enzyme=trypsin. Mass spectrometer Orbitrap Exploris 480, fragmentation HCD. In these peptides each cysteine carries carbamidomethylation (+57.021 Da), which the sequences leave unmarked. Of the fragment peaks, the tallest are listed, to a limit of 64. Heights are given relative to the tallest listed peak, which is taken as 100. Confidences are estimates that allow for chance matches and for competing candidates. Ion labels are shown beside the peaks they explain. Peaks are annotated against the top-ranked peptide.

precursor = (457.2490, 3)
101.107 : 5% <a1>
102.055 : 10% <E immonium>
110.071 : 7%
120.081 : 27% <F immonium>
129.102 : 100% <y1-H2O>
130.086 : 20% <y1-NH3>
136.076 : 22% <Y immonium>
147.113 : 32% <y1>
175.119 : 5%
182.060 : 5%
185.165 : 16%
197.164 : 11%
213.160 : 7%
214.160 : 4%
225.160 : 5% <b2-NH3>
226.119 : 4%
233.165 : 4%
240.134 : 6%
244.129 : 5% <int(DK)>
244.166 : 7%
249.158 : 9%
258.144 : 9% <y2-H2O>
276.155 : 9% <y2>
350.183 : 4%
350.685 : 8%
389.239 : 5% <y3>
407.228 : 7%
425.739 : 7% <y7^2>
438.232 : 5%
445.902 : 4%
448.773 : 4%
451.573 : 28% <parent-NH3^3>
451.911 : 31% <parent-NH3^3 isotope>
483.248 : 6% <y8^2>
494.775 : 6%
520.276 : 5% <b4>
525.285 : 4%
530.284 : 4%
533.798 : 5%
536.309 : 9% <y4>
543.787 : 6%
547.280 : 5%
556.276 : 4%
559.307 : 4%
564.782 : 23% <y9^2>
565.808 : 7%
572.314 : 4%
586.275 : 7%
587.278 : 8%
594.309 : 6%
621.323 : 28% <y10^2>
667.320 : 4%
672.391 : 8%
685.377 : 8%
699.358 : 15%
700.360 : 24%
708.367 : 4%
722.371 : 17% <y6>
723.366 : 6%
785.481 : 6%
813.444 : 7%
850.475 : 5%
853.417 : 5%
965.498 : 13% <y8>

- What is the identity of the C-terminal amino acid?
  Lysine, written K.

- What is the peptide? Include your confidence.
  - KLYDKGEFIEK | high, 99%

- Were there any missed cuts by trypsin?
  2: after K1 and K5.

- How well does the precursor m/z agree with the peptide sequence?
  Calculation gives m/z 457.2502, hence an error of -2.7 ppm.

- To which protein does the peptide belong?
  Methionine--tRNA ligase (metG, A0AAQ0RR38, Bacteroides intestinalis), residues 114 to 124.

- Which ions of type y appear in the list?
  y1, y2, y3, y4, y6, y7, y8, y9 and y10.